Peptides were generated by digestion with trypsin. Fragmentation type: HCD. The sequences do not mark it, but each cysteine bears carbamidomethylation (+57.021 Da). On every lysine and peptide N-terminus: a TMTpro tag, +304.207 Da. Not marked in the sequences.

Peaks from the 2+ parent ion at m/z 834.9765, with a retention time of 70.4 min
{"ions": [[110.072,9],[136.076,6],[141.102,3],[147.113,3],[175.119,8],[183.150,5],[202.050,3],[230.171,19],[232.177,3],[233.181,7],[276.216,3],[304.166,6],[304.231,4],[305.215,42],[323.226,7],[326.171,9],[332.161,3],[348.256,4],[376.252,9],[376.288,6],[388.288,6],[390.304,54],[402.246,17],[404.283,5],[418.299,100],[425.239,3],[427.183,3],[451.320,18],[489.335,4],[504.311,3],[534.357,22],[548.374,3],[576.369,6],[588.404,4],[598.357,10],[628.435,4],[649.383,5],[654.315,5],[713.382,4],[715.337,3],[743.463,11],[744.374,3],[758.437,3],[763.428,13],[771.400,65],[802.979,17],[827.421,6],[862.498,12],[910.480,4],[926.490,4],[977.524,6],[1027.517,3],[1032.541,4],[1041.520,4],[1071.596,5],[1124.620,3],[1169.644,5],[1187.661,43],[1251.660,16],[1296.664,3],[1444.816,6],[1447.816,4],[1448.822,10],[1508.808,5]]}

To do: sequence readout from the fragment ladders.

Precursor (2+) at m/z 834.9765: neutral mass 1667.938 Da.

y series from the C-terminal end, starting value H2O + H+ (19.018):
y1 451.320: +432.302 = K(+304.21)
y2 598.357: +147.037 = M(+15.99)
y3 713.382: +115.025 = D
y4 827.421: +114.039 = N
y5 926.490: +99.069 = V
y6 1041.520: +115.030 = D
y8 1251.660: +210.140 = possibly L/I + P
Whole peptide (MH+) minus the last y ion: 417.29 = L/I with the terminal +304.21

For the b series, read from the N-terminus and start from a proton (1.007):
b1 418.299: +417.292 = L/I with the terminal +304.21
b3 628.435: +210.136 = possibly L/I + P
b4 743.463: +115.028 = D
b? 1071.596: +328.133 = a gap (residues unknown)
Last b ion to MH+ minus water: 579.34 = possibly K(+304.21) + M(+15.99)

Putting the steps together: L[gap 210.136]DVNDM[Oxidation]K. This is not a full sequence. Any L could be I.

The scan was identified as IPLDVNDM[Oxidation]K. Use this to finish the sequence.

210.136 Da is PL, whose residues add up to 210.137.
Whole peptide: calculated 1667.941 Da, measured 1667.938.

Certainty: firm, 99%
Interpreted peaks: y1 = 451.320, y2 = 598.357, y3 = 713.382, y4 = 827.421, y5 = 926.490, y6 = 1041.520, y8 = 1251.660, b1 = 418.299, b3 = 628.435, b4 = 743.463, b7 = 1071.596, y2-CH4SO = 534.357, y3-CH4SO = 649.383, y4-CH4SO = 763.428, y5-CH4SO = 862.498, y6-CH4SO = 977.524, y8-CH4SO = 1187.661, a1 = 390.304, p-CH4SO 2+ = 802.979, int. PLD = 326.171, int. PLDV = 425.239, intact tag = 305.215